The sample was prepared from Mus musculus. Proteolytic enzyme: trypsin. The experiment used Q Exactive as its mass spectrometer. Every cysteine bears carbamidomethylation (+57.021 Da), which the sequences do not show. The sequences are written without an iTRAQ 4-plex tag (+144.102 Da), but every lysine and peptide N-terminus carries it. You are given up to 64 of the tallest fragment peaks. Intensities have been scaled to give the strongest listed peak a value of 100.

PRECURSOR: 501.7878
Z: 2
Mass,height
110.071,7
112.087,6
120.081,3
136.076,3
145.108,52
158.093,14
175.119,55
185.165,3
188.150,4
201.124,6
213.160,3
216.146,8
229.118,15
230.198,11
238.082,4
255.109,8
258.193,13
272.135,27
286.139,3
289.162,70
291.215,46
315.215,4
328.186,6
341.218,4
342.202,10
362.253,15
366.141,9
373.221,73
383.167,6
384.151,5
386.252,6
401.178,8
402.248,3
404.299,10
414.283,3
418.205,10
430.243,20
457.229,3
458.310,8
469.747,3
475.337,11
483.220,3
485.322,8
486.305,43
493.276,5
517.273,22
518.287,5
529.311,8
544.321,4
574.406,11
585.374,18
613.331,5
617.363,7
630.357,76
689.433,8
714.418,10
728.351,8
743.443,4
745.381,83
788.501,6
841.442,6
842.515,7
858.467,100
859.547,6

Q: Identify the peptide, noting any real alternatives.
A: IDIVENR
Conf.: high

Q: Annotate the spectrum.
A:
112.09,immonium R-NH3
145.11,whole tag
158.09,y1-NH3
175.12,y1
185.17,internal IV-CO
201.12,internal DI-CO
213.16,internal IV
229.12,internal DI
230.20,a1
258.19,b1
272.14,y2-NH3
289.16,y2
328.19,internal DIV
342.20,internal IVE
373.22,b2
401.18,y3-NH3
418.21,y3
457.23,internal DIVE
458.31,a3
486.31,b3
493.28,precursor-NH3++
517.27,y4
585.37,b4
613.33,y5-NH3
630.36,y5
714.42,b5
728.35,y6-NH3
745.38,y6

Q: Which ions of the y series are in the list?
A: y1, y2, y3, y4, y5 and y6.

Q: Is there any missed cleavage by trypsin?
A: No missed cleavages.

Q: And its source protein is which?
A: Argininosuccinate synthase (Ass1, P16460), residues 266 to 272.